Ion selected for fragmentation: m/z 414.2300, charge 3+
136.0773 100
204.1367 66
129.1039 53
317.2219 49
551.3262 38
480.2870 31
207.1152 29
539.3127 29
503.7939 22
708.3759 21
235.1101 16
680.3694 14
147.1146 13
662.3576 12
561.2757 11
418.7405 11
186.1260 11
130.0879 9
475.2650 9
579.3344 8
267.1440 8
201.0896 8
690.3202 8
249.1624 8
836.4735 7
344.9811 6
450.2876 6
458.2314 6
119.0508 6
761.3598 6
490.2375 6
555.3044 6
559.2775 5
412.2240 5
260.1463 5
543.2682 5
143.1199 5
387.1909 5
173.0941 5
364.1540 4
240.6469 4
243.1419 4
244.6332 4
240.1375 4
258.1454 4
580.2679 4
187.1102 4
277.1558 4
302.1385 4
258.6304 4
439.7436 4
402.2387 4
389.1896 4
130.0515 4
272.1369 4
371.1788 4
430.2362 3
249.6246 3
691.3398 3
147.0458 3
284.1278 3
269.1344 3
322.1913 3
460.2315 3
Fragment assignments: 147.1146 y1 +K, 450.2876 y3 +FR, 579.3344 y4 +E, 708.3759 y5 +E, 836.4735 y6 +K, 418.7405 y6(2+), 503.7939 y8(2+) +GL, 539.3127 y9(2+) +A, 235.1101 b2 +YA, 662.3576 b6, 129.1039 y1-H2O, 130.0879 y1-NH3, 207.1152 a2, 387.1909 int. KEE, 136.0773 Imm-Y
Possible identities: {"YAGLKEEFRK": "99%"}
Elemental formula: C57H89N15O16 | Precursor error: +5.6 ppm | Residues whose order the peaks leave open: G3-L4, F8-R9

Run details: The material is from Homo sapiens. Fragment ions were generated by HCD.